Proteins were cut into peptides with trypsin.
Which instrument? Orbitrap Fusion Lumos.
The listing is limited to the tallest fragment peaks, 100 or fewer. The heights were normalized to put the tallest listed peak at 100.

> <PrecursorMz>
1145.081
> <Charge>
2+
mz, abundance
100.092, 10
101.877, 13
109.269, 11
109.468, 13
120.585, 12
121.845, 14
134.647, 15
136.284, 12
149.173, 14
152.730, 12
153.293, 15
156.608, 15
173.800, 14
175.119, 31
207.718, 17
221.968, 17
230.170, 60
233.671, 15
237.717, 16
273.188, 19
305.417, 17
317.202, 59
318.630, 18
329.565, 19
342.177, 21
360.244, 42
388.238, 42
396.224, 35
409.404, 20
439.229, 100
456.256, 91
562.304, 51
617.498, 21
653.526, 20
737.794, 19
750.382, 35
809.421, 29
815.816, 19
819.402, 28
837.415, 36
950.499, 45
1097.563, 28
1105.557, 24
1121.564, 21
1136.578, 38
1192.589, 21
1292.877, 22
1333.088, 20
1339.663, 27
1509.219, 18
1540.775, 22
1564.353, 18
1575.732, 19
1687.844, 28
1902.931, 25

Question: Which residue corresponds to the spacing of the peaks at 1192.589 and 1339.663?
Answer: The residue mass of phenylalanine (F) is 147.068, which matches the gap of 147.074.

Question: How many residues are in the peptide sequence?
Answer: The peptide has 20 residues.

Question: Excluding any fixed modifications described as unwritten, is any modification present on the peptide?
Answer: Yes: a TMT 6/10/11-plex tag on the N-terminus.

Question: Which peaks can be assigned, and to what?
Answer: 175.119: y1 +R, 456.256: y4 +PPS, 1105.557: y10, 1192.589: y11 +S, 1339.663: y12 +F, 317.202: b1 +[+229.1629]-S, 388.238: b2 +A, 562.304: b4 +SS, 750.382: b6 +TS, 837.415: b7 +S, 950.499: b8 +L, 1097.563: b9 +F, 342.177: y3-NH3, 439.229: y4-NH3, 819.402: b7-H2O, 360.244: a2, 809.421: a7, 1136.578: prec-NH3 2+, 230.170: cleaved tag

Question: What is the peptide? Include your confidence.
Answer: [+229.1629]-SASSTSSLFSSSSQLFPPSR, probability 0.99

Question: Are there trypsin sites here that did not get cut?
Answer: It has none.